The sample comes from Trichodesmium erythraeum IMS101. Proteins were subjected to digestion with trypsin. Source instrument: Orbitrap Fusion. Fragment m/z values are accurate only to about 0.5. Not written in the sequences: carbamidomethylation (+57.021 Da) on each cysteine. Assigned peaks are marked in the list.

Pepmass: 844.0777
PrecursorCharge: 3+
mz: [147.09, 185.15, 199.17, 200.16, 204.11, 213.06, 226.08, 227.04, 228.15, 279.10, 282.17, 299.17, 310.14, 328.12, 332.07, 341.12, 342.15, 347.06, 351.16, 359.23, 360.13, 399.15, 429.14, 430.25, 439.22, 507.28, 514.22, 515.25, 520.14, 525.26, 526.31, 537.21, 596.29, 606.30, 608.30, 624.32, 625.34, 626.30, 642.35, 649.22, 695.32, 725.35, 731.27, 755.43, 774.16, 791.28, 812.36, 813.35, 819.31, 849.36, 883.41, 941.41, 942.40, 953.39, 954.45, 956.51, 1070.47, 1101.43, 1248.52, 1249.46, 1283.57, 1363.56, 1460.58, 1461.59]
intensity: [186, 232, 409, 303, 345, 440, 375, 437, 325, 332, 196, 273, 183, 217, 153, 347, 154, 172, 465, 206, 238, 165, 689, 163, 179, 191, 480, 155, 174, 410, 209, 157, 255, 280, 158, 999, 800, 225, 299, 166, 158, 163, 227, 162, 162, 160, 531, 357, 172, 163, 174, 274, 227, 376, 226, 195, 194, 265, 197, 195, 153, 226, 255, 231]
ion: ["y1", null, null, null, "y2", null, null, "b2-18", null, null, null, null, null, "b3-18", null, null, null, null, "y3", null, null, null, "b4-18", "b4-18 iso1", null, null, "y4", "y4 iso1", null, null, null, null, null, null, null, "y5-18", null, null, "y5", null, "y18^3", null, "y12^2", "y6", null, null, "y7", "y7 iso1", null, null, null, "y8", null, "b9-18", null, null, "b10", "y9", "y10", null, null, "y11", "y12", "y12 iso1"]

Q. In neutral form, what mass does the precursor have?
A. The calculation (m/z − 1.00728) × 3 returns 2529.211 Da.

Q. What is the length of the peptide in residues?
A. The peptide is 22 residues long.

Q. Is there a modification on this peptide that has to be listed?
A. Yes. Reportable: acetylation on the N-terminus.

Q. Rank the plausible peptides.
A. (ac)-TTTTPKPTTVPDFCEGIQYFGK
Confidence: very strong
Close rivals: none found

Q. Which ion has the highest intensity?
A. The m/z 624.32 peak is y5-18, meaning the last 5 residues (QYFGK), charge 1+ after loss of water.